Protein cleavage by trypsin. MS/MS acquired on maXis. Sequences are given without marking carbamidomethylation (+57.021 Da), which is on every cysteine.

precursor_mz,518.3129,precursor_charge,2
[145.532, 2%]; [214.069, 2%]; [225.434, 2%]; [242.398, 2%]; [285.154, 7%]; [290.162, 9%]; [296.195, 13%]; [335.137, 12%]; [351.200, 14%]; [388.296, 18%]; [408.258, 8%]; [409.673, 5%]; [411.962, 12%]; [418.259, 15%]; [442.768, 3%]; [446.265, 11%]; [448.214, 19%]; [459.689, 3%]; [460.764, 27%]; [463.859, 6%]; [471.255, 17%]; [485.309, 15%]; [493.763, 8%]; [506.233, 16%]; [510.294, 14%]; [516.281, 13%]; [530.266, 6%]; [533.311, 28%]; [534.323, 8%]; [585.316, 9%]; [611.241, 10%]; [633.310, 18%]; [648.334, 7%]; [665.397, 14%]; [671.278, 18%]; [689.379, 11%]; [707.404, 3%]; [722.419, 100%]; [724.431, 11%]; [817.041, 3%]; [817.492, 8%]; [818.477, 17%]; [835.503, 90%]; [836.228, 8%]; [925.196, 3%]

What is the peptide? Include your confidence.
SILGYNLKK
Estimated confidence: high

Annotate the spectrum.
y3 = 388.296; y5 = 665.397; y6 = 722.419; y7 = 835.503; y7²⁺ = 418.259; b6 = 648.334; y4-NH3 = 485.309; y7-NH3 = 818.477; b3-H2O = 296.195; b5-H2O = 516.281; int(GYN) = 335.137